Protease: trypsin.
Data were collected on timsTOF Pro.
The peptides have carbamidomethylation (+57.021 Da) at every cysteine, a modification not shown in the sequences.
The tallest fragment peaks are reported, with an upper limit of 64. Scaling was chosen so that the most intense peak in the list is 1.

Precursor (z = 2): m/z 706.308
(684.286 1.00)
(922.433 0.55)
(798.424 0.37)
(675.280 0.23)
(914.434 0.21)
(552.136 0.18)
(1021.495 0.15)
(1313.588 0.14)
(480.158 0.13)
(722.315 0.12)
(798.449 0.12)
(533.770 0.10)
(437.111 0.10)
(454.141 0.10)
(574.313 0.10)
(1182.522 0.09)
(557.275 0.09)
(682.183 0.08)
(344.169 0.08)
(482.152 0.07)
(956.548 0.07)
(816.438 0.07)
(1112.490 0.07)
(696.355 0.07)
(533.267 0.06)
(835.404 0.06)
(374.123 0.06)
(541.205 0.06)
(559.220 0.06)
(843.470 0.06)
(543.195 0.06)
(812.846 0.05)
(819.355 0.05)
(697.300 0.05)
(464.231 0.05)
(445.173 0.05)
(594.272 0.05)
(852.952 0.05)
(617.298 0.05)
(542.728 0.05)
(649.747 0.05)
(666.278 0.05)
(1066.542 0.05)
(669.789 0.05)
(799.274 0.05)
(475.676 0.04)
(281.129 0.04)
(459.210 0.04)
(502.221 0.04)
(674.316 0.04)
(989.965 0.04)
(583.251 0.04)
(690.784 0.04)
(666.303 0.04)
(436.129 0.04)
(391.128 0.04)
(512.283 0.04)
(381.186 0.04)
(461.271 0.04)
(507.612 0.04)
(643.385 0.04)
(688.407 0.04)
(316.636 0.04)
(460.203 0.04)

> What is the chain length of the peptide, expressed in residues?
Residue count: 11.

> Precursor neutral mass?
Multiplying (m/z − 1.00728) by 2 gives a neutral mass of 1410.601 Da.

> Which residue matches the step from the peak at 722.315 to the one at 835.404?
Peak-to-peak difference 113.089; matches leucine or isoleucine (L/I), residue mass 113.084.

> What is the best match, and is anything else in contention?
ENM(+15.99)VSIEEWMK (very likely, 90%)

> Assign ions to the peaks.
b3 at 391.128, y3 at 464.231, b5-H2O at 559.220, precursor-CH4SO^2 at 674.316, y5 at 722.315, b7 at 819.355, y6 at 835.404, y7 at 922.433, y8 at 1021.495

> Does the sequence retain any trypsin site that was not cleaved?
Missed sites: 0.